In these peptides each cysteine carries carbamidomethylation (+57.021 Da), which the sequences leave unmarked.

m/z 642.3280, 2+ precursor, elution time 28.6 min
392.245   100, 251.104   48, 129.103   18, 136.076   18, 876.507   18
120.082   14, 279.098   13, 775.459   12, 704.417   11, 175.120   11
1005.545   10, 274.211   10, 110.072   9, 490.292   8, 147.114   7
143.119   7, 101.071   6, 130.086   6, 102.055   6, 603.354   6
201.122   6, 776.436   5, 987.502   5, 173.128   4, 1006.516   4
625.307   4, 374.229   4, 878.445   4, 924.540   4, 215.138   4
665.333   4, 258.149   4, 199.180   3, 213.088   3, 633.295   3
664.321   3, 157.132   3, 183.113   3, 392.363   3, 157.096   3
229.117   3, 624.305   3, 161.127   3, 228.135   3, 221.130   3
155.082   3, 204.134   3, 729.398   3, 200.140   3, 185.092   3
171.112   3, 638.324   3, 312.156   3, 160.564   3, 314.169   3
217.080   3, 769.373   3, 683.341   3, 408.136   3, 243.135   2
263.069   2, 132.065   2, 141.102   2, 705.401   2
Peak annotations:
102.055: immonium E
129.103: y1-H2O
130.086: y1-NH3
136.076: immonium Y
147.114: y1
251.104: a2
279.098: b2
408.136: b3
490.292: y4
704.417: y6
775.459: y7
876.507: y8
1005.545: y9
Rank 1: DYETATLSE(+14.02)IK
Confidence: about even
Could also be: DYETATLSEIK(+14.02) - less likely
These differ only in where the modification sits.

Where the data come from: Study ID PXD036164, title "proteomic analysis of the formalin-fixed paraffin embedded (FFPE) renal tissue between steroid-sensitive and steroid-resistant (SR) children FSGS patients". The specimen is from Homo sapiens. Sample conditions: material: kidney biopsy, formalin-fixed paraffin-embedded; clinical group: focal segmental glomerulosclerosis (children). The protease here was trypsin. Spectra from Q Exactive HF, fragmentation method HCD.